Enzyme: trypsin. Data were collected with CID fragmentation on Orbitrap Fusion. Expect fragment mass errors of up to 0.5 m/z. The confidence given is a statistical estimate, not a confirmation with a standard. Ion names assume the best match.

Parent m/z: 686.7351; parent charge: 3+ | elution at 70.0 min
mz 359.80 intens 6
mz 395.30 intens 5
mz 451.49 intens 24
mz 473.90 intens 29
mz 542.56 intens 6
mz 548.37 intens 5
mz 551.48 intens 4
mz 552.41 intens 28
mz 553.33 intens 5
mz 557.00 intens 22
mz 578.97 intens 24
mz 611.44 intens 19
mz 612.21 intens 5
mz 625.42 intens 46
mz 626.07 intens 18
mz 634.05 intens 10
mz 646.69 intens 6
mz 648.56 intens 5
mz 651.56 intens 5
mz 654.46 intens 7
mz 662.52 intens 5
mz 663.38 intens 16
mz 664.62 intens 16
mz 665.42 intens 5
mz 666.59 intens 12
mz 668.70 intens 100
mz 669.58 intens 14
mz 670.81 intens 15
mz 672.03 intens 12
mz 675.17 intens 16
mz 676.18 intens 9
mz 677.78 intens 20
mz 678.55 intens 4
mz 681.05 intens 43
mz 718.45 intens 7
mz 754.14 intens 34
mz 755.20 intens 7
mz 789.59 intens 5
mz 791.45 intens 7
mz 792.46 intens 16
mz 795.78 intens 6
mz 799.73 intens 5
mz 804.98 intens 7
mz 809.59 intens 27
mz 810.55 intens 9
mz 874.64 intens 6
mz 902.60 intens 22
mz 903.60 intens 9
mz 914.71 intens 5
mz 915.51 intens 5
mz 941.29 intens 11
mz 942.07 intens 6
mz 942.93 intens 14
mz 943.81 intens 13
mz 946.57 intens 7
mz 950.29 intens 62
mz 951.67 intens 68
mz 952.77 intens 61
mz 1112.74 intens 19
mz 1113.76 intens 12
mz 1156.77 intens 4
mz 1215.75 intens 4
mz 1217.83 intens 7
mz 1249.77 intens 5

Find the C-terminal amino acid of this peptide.
K, lysine.

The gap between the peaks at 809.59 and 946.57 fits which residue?
Subtraction gives 136.98, which matches the residue mass of histidine (H) (137.06).

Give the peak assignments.
- y1 +K[TMTpro], 451.49
- y2 +T, 552.41
- y4 +QE, 809.59
- y5 +H, 946.57
- y5++, 473.90
- y7 +PL, 1156.77
- y7++, 578.97
- y9++ +AL, 670.81
- y11++ +QE, 799.73
- b3 +[TMTpro]-RQE, 718.45
- b3++, 359.80
- b4 +A, 789.59
- b4++, 395.30
- b5 +L, 902.60
- b7 +PL, 1112.74
- b7++, 557.00
- b8 +H, 1249.77
- b8++, 625.42
- b10++ +QE, 754.14
- y3-H2O, 663.38
- y4-NH3, 792.46
- a5, 874.64
- prec-H2O+++, 681.05
- y2 M+1, 553.33
- y4 M+1, 810.55
- b5 M+1, 903.60
- b7 M+1, 1113.76

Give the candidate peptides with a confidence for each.
[TMTpro]-RQEALPLHQETK[TMTpro]
Conf.: secure, 99%

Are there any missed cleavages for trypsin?
1; cleavage was missed after R1.

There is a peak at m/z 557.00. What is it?
The peak at m/z 557.00 is assigned to b7++, which represents the first 7 residues (RQEALPL), charge 2+.

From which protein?
Kinectin (KTN1, Q86UP2), residues 190 to 201.